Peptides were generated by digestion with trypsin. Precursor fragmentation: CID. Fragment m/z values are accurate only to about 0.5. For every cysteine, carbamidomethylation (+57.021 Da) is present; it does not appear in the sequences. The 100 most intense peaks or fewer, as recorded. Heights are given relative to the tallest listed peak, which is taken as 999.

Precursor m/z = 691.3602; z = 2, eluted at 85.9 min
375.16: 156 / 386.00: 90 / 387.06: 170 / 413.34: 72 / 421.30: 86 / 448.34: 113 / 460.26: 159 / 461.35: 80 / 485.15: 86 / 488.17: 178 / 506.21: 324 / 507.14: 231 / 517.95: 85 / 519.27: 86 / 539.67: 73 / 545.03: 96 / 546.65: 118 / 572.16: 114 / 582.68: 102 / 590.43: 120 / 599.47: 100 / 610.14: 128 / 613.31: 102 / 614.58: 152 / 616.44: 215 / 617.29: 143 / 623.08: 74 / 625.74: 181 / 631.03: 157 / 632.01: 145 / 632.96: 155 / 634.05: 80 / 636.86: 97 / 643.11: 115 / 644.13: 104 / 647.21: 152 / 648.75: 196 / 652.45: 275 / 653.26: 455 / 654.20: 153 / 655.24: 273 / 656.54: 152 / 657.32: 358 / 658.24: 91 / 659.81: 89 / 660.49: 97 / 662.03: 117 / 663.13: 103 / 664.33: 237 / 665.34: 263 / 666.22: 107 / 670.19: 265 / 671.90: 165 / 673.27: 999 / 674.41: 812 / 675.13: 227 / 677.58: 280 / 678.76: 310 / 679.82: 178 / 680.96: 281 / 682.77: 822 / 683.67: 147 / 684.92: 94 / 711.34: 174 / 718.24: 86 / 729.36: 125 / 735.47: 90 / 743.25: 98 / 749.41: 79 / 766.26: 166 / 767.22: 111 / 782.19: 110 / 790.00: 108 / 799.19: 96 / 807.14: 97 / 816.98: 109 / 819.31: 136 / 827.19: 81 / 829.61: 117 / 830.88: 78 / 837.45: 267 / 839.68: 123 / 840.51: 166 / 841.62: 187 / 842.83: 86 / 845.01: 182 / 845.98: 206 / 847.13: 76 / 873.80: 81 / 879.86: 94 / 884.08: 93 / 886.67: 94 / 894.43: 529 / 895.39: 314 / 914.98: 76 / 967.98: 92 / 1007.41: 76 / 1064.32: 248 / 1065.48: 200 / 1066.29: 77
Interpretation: WMGLGALFPFSR [0.98]
Modified residues: none
Chemical formula: C67H96N16O14S
Error: +3.3 ppm
Share of listed intensity explained: 21%
Bond coverage: 5 of 11
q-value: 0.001
Precursor neutral mass: 1380.706 Da
Order not fixed by the main ion series: W1-G3, A6-L7, P9-R12
Peaks accounted for: 682.77: p-H2O^2 | 894.43: y8 | 653.26: y5 | 506.21: y4 | 895.39: y8 M+1 | 837.45: y7 | 488.17: b4 | 711.34: b7-H2O | 375.16: b3 | 654.20: y5 M+1 | 729.36: b7 | 749.41: y6-NH3 | 1007.41: y9